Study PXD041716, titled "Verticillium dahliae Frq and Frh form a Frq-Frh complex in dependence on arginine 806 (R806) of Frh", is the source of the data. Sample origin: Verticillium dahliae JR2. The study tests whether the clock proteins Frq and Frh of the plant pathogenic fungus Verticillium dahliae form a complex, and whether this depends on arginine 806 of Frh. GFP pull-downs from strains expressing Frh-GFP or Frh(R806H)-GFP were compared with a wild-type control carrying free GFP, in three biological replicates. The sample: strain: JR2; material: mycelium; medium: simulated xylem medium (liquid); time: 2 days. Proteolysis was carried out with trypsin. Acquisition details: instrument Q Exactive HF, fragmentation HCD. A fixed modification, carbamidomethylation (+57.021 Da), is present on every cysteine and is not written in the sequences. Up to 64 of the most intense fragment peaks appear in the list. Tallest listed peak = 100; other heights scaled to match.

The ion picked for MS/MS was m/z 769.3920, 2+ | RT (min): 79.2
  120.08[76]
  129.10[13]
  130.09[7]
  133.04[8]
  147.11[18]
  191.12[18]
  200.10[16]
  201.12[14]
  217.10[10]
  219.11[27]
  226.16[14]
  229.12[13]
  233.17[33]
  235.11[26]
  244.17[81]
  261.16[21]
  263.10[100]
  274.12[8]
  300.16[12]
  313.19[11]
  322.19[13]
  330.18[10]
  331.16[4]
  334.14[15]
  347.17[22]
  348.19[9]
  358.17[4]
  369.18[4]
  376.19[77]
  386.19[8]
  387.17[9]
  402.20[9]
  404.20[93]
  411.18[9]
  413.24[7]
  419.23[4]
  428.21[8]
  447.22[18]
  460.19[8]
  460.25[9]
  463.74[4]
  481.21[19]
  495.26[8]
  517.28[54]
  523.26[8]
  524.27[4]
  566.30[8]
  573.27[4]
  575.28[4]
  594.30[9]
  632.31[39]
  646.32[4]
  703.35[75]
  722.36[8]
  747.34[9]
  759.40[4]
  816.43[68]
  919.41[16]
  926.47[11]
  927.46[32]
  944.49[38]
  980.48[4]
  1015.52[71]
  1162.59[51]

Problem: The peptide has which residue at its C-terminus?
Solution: K = lysine.

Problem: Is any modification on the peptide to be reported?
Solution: Negative.

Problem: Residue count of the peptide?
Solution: A total of 13 residues.

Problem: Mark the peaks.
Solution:
147.11 y1
244.17 y2
404.20 y3
517.28 y4
632.31 y5
703.35 y6
816.43 y7
944.49 y8
1015.52 y9
1162.59 y10
263.10 b2
376.19 b3
523.26 b4
594.30 b5
722.36 b6
129.10 y1-18
130.09 y1-17
226.16 y2-18
386.19 y3-18
387.17 y3-17
926.47 y8-18
927.46 y8-17
463.74 y8-18^2
358.17 b3-18
235.11 a2
348.19 a3
566.30 a5
191.12 int FA-28
200.10 int AQ
201.12 int DI-28
219.11 int FA
229.12 int DI
233.17 int IF-28
261.16 int IF
274.12 int IC
300.16 int LAD
313.19 int AQL
347.17 int FAQ
413.24 int LADI
428.21 int QLAD
447.22 int DIFA
460.19 int ADIC
460.25 int IFAQ
120.08 imm F
133.04 imm C(cam)

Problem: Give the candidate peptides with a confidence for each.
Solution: FDIFAQLADICPK
Posterior probability: 0.99
Next best: none in contention

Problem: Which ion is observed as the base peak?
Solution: m/z 263.10 represents b2, namely the first 2 residues (FD), charge 1+.

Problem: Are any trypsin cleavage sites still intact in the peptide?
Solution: No site was missed.